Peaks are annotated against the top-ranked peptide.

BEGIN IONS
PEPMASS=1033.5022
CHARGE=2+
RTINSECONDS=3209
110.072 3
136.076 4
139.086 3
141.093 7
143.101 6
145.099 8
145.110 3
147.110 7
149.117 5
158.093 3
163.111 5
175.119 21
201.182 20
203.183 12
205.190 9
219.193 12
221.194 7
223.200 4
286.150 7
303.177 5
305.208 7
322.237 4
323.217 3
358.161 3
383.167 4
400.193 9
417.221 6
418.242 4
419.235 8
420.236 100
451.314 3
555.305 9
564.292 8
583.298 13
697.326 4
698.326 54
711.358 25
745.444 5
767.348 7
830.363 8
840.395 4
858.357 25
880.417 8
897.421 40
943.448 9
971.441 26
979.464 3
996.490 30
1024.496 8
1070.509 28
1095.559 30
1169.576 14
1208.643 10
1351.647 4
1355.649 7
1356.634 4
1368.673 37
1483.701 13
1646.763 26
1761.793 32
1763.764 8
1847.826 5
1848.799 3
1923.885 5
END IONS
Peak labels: 175.12 y_1 | 303.18 y_2 | 417.22 y_3 | 564.29 y_4 | 711.36 y_5 | 840.40 y_6 | 897.42 y_7 | 996.49 y_8 | 1095.56 y_9 | 1208.64 y_10 | 1368.67 y_11 | 1483.70 y_12 | 1646.76 y_13 | 420.24 b_1 | 583.30 b_2 | 698.33 b_3 | 858.36 b_4 | 971.44 b_5 | 1070.51 b_6 | 1169.58 b_7 | 1355.65 b_9 | 158.09 y_1-NH3 | 286.15 y_2-NH3 | 400.19 y_3-NH3 | 979.46 y_8-NH3 | 1351.65 y_11-NH3 | 555.31 a_2 | 830.36 a_4 | 943.45 a_5 | 1024.50 p-H2O²⁺ | 136.08 imm. Y
Call: (+304.21)-DYDC(+57.02)IVVGEFFNQR (very strong)
Error: +0.8 ppm | Stretches of unproven order: none

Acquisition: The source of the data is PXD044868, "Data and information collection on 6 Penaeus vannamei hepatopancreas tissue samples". Species of origin: Penaeus vannamei. Experimental condition: material: hepatopancreas; treatment: white spot syndrome virus infection; time: 12 h post infection. Digestion protease: trypsin. The instrument in this experiment was Q Exactive HF.